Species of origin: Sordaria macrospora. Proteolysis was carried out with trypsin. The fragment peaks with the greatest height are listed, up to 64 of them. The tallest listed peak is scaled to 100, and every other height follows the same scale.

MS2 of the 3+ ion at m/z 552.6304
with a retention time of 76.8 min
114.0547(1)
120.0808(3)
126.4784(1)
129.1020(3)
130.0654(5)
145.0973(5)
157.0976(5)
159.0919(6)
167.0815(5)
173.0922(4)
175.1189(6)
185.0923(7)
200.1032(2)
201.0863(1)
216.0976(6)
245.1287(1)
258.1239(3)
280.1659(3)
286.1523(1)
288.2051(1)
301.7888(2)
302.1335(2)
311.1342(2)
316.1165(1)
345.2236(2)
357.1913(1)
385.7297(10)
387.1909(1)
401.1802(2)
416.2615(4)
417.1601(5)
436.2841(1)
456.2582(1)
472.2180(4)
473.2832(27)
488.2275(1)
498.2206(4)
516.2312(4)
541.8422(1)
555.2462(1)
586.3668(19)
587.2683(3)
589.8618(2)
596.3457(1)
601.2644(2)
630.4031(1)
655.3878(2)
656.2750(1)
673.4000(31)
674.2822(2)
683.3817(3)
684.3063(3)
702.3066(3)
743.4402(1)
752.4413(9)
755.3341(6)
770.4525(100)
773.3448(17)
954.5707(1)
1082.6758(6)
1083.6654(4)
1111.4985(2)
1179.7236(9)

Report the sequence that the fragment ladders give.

For the precursor at m/z 552.6304 in charge state 3+, the neutral mass is 1654.869 Da.

y ladder (C-terminus first), start = water + proton (19.018):
y1 175.1189: +156.1011 = R
y3 345.2236: +170.1047 = a gap (could be A + V, or G + L/I, in either order)
y4 416.2615: +71.0379 = A
y5 473.2832: +57.0217 = G
y6 586.3668: +113.0836 = L/I
y7 673.4000: +87.0332 = S
y8 770.4525: +97.0525 = P
y10 954.5707: +184.1182 = a gap (could be A + L/I, in either order)
From the final y ion to the full peptide (MH+): 701.31 = an unread stretch

b ladder from the N-terminus, baseline proton = 1.007:
b2 173.0922: +172.0849 = a gap (could be A + T, in either order)
b3 302.1335: +129.0413 = E
b4 417.1601: +115.0266 = D
b5 516.2312: +99.0711 = V
b6 702.3066: +186.0754 = W
b7 773.3448: +71.0382 = A

Between the cleavages of b 773.3448 and y 770.4525, by the precursor mass: 113.09 = L/I

Reading, N- to C-terminus: <gap 172.0849>EDVWALPSLGA<gap 170.1047>R (unresolved stretches are given as masses). L is written for L/I.

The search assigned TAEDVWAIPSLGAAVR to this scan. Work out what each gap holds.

- TA: calculated 172.085, observed 172.0849
- AV: calculated 170.106, observed 170.1047
Peptide mass: 1654.868 Da (calculated).

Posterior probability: 99%
Annotation:
145.0973	a2
157.0976	int PS-CO
159.0919	immonium W
167.0815	int PS-H2O
173.0922	b2
175.1189	y1
185.0923	int PS
200.1032	int GAA
201.0863	int AE
258.1239	int WA
286.1523	int VW
302.1335	b3
316.1165	int AED
345.2236	y3
357.1913	int VWA
385.7297	y8++
401.1802	int DVW
416.2615	y4
417.1601	b4
456.2582	y5-NH3
472.2180	int DVWA
473.2832	y5
498.2206	b5-H2O
516.2312	b5
586.3668	y6
655.3878	y7-H2O
673.4000	y7
702.3066	b6
752.4413	y8-H2O
755.3341	b7-H2O
770.4525	y8
773.3448	b7
954.5707	y10